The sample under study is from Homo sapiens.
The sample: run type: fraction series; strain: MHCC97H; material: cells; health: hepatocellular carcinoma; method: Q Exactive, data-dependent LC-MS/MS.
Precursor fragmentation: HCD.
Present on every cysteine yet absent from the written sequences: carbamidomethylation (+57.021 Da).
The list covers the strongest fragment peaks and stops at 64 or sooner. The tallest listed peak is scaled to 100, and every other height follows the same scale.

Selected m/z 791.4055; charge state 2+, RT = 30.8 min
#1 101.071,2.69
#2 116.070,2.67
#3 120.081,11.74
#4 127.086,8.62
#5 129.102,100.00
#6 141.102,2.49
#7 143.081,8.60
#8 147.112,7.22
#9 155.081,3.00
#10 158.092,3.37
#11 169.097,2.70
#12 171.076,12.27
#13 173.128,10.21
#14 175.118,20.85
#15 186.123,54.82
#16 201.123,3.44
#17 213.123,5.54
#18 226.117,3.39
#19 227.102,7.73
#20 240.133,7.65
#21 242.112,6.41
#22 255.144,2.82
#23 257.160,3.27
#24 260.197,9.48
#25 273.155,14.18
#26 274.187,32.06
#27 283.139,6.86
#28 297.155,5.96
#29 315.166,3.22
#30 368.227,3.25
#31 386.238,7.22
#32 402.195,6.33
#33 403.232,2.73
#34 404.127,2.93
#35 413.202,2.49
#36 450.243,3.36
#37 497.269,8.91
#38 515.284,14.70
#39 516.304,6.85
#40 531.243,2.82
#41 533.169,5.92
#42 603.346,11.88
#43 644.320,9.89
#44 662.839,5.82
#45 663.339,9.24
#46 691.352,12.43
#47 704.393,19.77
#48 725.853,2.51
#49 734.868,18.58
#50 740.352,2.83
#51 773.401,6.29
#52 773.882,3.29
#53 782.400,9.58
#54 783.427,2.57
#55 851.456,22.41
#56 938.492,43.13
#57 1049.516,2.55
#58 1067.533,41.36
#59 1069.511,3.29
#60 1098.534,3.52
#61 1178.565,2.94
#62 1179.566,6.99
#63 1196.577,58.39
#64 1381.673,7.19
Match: LSGKEESFTSLEVR - medium; LSGKEQ(+0.98)SFTSLEVR - very low
Measured neutral mass: 1580.796 Da
Labelled peaks (best match):
- imm F, 120.08
- y1-NH3, 158.09
- a2, 173.13
- y1, 175.12
- internal GK, 186.12
- b2, 201.12
- b3-H2O, 240.13
- internal SGK-H2O, 255.14
- y2-NH3, 257.16
- internal SGK, 273.16
- y2, 274.19
- internal GKE-H2O, 297.16
- internal GKE, 315.17
- b4-H2O, 368.23
- b4, 386.24
- internal SGKE, 402.20
- y3, 403.23
- b5-H2O, 497.27
- b5, 515.28
- y4, 516.30
- y5, 603.35
- b6, 644.32
- y11^2+, 662.84
- y11^2+ iso1, 663.34
- y12^2+, 691.35
- y6, 704.39
- y13-H2O^2+, 725.85
- y13^2+, 734.87
- prec-H2O^2+, 782.40
- y7, 851.46
- y8, 938.49
- y9-H2O, 1049.52
- y9, 1067.53
- y10-H2O, 1178.57
- b11, 1179.57
- y10, 1196.58
- y12, 1381.67